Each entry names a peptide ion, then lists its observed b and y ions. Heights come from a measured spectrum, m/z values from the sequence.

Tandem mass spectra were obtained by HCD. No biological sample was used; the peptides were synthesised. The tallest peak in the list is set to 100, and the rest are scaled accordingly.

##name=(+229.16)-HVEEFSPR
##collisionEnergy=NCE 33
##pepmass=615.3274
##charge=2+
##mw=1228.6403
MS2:
175.1190,33 = y(1)
272.1717,34 = y(2)
359.2037,14 = y(3)
362.6950,23 = b(4)^2
367.2291,100 = b(1)
436.2292,9 = b(5)^2
466.2975,42 = b(2)
479.7452,6 = b(6)^2
506.2722,83 = y(4)
528.2716,2 = b(7)^2
595.3401,56 = b(3)
635.3148,47 = y(5)
724.3827,72 = b(4)
764.3574,41 = y(6)
863.4258,69 = y(7)
871.4511,31 = b(5)
958.4832,47 = b(6)

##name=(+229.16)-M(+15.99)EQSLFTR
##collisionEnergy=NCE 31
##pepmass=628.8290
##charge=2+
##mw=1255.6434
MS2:
175.1190,100 = y(1)
276.1666,9 = y(2)
377.2056,22 = b(1)
423.2350,15 = y(3)
506.2482,26 = b(2)
536.3191,11 = y(4)
623.3511,27 = y(5)
721.3388,41 = b(4)
751.4097,71 = y(6)
834.4229,71 = b(5)
880.4523,90 = y(7)
981.4913,61 = b(6)
1082.5389,36 = b(7)

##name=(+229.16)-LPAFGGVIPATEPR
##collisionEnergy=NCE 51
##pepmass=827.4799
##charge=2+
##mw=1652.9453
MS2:
175.1190,85 = y(1)
272.1717,100 = y(2)
343.2543,62 = b(1)
401.2143,2 = y(3)
440.3070,7 = b(2)
511.3441,13 = b(3)
573.2991,1 = y(5)
658.4125,3 = b(4)
670.3519,8 = y(6)
715.4340,4 = b(5)
772.4555,11 = b(6)
783.4359,1 = y(7)
871.5239,2 = b(7)
996.5472,1 = y(10)

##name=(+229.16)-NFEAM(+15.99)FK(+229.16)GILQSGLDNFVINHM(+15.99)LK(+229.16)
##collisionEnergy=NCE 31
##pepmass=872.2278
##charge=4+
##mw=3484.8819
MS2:
376.2757,60 = y(1)
387.2307,100 = y(4)^2
444.2522,80 = y(5)^2
489.3598,100 = y(2)
500.7942,60 = y(6)^2
550.3284,20 = y(7)^2
620.3242,20 = b(3)
636.3952,80 = y(3)
671.8651,60 = b(7)^2
680.8841,40 = y(9)^2
700.3759,20 = b(8)^2
756.9179,100 = b(9)^2
773.4541,60 = y(4)
813.4599,100 = b(10)^2
877.4892,80 = b(11)^2
887.4970,80 = y(5)
921.0052,40 = b(12)^2
949.5159,40 = b(13)^2
950.8386,40 = b(21)^3
987.5377,20 = y(15)^2
999.8504,40 = b(22)^3
1000.5811,80 = y(6)
1006.0580,20 = b(14)^2
1037.5450,20 = b(23)^3
1063.5714,100 = b(15)^2
1099.6495,20 = y(7)
1120.5929,80 = b(16)^2
1194.1271,100 = b(17)^2
1243.6614,80 = b(18)^2
1300.2034,40 = b(19)^2
1357.2249,40 = b(20)^2

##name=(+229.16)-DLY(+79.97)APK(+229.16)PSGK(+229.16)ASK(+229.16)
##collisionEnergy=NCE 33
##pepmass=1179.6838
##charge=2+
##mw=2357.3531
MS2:
345.1971,42 = b(1)
376.2757,16 = y(1)
458.2812,16 = b(2)
463.3078,19 = y(2)
534.3448,9 = y(3)
701.3109,33 = b(3)
772.3480,48 = b(4)
794.0135,41 = y(9)^2
829.5320,22 = y(10)^2
891.6028,6 = y(4)
913.0150,7 = b(10)^2
948.6243,8 = y(5)
951.0469,9 = y(11)^2
1007.5889,68 = y(12)^2
1132.7090,100 = y(7)
1226.6587,47 = b(6)
1587.0197,12 = y(9)

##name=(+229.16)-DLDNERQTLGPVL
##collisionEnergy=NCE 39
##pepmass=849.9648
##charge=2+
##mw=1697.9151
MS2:
231.1703,11 = y(2)
328.2231,20 = y(3)
345.1971,100 = b(1)
385.2445,12 = y(4)
458.2812,24 = b(2)
486.7510,23 = b(6)^2
550.7803,10 = b(7)^2
573.3082,90 = b(3)
601.3041,22 = b(8)^2
657.8462,11 = b(9)^2
686.3569,31 = b(10)^2
687.3511,27 = b(4)
734.8833,23 = b(11)^2
784.4175,12 = b(12)^2
816.3937,29 = b(5)
883.5359,17 = y(8)
972.4948,6 = b(6)
1012.5786,5 = y(9)
1100.5533,2 = b(7)
1126.6215,38 = y(10)
1201.6011,3 = b(8)
1241.6484,11 = y(11)
1354.7325,27 = y(12)
1371.7065,6 = b(10)

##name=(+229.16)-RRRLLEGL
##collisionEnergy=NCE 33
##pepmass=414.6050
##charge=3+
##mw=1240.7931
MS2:
132.1019,100 = y(1)
189.1234,62 = y(2)
193.6393,15 = b(1)^2
271.6898,23 = b(2)^2
318.1660,8 = y(3)
349.7404,38 = b(3)^2
386.2713,8 = b(1)
406.2824,15 = b(4)^2
428.7718,15 = y(7)^2
462.8245,15 = b(5)^2
527.3458,46 = b(6)^2
555.8565,62 = b(7)^2
700.4352,15 = y(6)

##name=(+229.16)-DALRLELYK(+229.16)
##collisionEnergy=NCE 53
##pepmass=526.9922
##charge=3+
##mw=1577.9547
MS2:
343.2133,19 = b(4)^2
345.1971,81 = b(1)
376.2757,45 = y(1)
391.2365,3 = y(4)^2
416.2343,100 = b(2)
464.2767,10 = b(6)^2
520.8187,2 = b(7)^2
529.3184,42 = b(3)
539.3391,35 = y(2)
652.4232,11 = y(3)
685.4194,3 = b(4)
781.4657,17 = y(4)